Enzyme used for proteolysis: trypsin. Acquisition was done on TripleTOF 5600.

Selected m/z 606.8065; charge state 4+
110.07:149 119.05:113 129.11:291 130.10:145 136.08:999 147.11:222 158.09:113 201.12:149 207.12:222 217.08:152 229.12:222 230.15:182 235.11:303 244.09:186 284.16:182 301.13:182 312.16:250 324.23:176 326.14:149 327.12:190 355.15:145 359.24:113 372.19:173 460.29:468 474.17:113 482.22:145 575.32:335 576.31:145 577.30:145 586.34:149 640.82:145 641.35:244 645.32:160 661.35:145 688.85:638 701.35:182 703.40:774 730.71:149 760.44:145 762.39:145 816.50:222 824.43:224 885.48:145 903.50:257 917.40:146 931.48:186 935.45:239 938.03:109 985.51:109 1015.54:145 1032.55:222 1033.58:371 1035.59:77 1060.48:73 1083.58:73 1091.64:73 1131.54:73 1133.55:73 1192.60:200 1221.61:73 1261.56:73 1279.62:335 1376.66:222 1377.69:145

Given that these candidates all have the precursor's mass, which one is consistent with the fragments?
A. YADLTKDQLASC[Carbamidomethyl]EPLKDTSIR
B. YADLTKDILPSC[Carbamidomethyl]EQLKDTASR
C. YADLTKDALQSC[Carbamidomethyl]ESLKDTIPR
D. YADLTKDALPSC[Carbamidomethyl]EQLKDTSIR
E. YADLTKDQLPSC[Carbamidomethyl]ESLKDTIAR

Answer: E
Matching b and y ions: 5 for A, 3 for B, 2 for C, 2 for D and 13 for E.

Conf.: secure, 99%
Explained peaks:
- y3+, 359.24
- y4+, 460.29
- y5+, 575.32
- y6+, 703.40
- y7+, 816.50
- y9+, 1032.55
- y10+, 1192.60
- y11+, 1279.62
- y12+, 1376.66
- y12++, 688.85
- y19+++, 730.71
- b2+, 235.11
- b8+, 935.45
- y1-NH3+, 158.09
- y9-NH3+, 1015.54
- a2+, 207.12
- internal-SL, 201.12
- internal-ES, 217.08
- internal-PSC[Carbamidomethyl]E, 474.17
- immonium Y, 136.08